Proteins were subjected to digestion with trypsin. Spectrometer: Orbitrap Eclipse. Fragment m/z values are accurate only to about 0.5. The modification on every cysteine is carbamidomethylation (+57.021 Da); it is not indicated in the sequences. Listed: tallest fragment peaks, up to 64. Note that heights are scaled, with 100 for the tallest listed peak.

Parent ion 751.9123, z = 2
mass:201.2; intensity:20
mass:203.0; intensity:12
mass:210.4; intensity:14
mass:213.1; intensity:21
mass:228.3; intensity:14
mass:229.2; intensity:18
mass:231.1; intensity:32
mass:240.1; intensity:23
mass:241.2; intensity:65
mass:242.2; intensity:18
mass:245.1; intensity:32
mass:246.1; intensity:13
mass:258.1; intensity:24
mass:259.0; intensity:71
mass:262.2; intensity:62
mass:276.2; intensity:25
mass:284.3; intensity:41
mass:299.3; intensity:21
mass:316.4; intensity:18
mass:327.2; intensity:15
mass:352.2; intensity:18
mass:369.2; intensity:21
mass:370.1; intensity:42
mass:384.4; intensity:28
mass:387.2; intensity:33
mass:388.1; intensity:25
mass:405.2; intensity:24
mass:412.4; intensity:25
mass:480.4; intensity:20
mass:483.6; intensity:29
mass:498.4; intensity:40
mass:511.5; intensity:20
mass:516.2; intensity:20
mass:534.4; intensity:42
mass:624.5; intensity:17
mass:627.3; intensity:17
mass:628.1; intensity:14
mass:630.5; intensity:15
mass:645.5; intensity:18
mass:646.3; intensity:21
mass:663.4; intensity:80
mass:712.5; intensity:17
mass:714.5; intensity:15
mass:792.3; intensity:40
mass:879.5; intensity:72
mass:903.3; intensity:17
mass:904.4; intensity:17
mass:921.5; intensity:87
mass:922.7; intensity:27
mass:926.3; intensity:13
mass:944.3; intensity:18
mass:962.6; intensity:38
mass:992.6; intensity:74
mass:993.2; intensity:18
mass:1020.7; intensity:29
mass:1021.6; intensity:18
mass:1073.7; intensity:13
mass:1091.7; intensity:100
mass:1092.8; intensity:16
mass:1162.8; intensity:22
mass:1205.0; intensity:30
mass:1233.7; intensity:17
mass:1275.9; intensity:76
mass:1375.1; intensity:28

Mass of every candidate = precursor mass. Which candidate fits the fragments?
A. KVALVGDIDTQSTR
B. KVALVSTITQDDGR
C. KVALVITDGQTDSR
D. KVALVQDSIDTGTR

C fits best. Per candidate, the matched b and y ions number 10 for A, 9 for B, 13 for C and 10 for D.

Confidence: 99%
Interpreted peaks:
* 210.4 = b2-H2O
* 228.3 = b2
* 262.2 = y2
* 299.3 = b3
* 384.4 = a4
* 412.4 = b4
* 483.6 = a5
* 511.5 = b5
* 624.5 = b6
* 645.5 = y6-H2O
* 663.4 = y6
* 879.5 = y8
* 992.6 = y9
* 1073.7 = y10-H2O
* 1091.7 = y10
* 1092.8 = y10 M+1
* 1205.0 = y11
* 1275.9 = y12
* 1375.1 = y13